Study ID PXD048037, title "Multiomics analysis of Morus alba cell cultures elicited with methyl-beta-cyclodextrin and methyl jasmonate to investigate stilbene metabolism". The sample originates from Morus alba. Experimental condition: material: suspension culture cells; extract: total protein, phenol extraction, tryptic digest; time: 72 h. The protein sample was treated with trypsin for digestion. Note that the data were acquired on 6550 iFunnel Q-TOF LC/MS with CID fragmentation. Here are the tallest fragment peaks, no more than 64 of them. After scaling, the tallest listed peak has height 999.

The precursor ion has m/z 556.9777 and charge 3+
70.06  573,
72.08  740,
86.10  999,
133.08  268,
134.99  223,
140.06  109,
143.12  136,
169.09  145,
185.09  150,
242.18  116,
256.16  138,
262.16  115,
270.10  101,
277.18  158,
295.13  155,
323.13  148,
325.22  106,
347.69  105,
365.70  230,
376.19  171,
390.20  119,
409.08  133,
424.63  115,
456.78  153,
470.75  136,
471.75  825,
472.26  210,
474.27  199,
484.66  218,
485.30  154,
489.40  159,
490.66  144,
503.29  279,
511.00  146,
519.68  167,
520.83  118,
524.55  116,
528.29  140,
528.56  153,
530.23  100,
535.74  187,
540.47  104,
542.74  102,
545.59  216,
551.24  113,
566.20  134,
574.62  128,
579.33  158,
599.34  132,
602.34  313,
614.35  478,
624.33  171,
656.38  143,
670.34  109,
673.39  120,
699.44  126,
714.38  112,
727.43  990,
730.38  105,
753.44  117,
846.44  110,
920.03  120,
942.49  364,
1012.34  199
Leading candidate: SGVKLEIPDGAVLENK [0.99]
Elemental formula: C73H125N19O25; Calculated mass: 1667.9094 Da; Precursor mass error: +1.1 ppm; Matched intensity: 47%; Cleavages seen: 8 of 15; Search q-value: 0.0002; From protein: UTP--glucose-1-phosphate uridylyltransferase (L484_007784, W9S3E1); Precursor neutral mass: 1667.911 Da
Ion assignments: {"immonium P": 70.06, "immonium V": 72.08, "immonium L/I": 86.10, "y7²⁺": 365.70, "y3": 390.20, "y9²⁺": 471.75, "b5": 485.30, "y4": 503.29, "y10²⁺": 528.29, "y5": 602.34, "b6": 614.35, "y6": 673.39, "b7": 727.43, "y9": 942.49}